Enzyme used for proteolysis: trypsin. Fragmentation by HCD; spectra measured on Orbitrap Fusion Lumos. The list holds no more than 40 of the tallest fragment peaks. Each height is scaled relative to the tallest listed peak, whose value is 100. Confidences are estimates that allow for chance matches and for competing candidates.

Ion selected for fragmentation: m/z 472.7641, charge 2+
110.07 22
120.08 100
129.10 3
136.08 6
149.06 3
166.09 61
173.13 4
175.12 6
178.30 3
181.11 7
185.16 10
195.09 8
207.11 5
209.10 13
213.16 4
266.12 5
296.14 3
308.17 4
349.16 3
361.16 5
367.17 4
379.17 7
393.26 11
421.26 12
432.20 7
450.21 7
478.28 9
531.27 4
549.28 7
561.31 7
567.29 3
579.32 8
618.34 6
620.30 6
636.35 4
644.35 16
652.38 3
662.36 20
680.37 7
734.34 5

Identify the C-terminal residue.
Phenylalanine, written F.

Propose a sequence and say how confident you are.
LVAHGTTVF
How sure: 99%

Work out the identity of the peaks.
120.08: immonium F
166.09: y1
110.07: immonium H
662.36: b7-H2O
209.10: internal AH
421.26: b4
393.26: a4
185.16: a2
478.28: b5
195.09: internal HG
579.32: b6
680.37: b7
561.31: b6-H2O
181.11: internal AH-CO
266.12: internal AHG
213.16: b2
367.17: internal AHGT
308.17: internal VAH
652.38: a7
296.14: internal HGT